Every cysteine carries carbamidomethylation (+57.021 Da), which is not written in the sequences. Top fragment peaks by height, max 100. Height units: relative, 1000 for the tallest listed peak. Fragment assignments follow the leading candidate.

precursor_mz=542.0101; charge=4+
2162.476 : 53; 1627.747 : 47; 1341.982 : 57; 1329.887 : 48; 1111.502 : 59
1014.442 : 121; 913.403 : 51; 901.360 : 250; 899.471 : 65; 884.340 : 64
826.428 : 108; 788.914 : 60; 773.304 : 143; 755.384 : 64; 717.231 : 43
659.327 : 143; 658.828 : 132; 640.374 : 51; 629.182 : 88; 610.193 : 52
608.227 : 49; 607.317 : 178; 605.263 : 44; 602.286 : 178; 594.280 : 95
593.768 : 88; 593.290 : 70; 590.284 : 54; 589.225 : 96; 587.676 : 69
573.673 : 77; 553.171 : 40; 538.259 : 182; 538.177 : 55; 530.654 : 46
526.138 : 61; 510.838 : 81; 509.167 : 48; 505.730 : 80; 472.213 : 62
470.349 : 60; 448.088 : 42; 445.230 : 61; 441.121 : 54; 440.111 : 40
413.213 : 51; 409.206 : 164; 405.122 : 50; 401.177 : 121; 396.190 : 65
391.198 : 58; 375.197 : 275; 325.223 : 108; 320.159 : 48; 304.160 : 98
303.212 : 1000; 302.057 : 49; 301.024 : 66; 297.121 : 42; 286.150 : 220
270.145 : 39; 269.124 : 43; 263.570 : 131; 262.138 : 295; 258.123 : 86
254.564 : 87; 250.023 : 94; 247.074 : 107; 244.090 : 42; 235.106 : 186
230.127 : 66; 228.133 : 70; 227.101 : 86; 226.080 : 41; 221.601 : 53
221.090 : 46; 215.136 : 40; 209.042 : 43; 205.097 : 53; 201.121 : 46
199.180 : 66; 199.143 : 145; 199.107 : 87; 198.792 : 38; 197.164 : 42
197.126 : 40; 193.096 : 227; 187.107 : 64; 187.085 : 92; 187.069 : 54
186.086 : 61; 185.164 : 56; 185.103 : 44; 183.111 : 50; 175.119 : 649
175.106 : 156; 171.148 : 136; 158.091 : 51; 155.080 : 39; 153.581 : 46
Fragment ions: y1 = 175.12; y2 = 303.21; y7^2+ = 445.23; y9^2+ = 538.26; y10^2+ = 602.29; y11^2+ = 658.83; y13^2+ = 788.91; b2 = 247.07; b5 = 589.23; y1-NH3 = 158.09; y10-H2O^2+ = 593.29; y10-NH3^2+ = 593.77; internal-GEG-H2O = 226.08; internal-GEG = 244.09; internal-EGRE = 472.21; y11^2+ isotope = 659.33
Proposed peptides:
- MDVQDFLIQGEGREEDKR (confidence 90%)
Mods: none | Calculated mass: 2164.0219 Da | Precursor error: -4.9 ppm | Share of listed intensity explained: 30% | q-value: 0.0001 | Source protein: Tetratricopeptide repeat protein (NITMOv2_0946, A0A0K2G8W4) | Taxon: Nitrospira moscoviensis | Neutral mass: 2164.011 Da | Stretches of unproven order: M1-D2, V3-D5, F6-L7, G10-E11, G12-D16

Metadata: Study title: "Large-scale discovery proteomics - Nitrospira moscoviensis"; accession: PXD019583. This sample is of Nitrospira moscoviensis origin. Conditions of this sample: run type: fraction series; strain: M-1; genome: NZ_CP011801.1; material: cells; medium: NOB mineral salts medium with nitrite; setting: membrane bioreactor, steady state; extract: soluble protein fraction, high pH reversed-phase fractionated; fraction: high pH fraction 4. Protease: trypsin. Acquisition instrument: Q Exactive.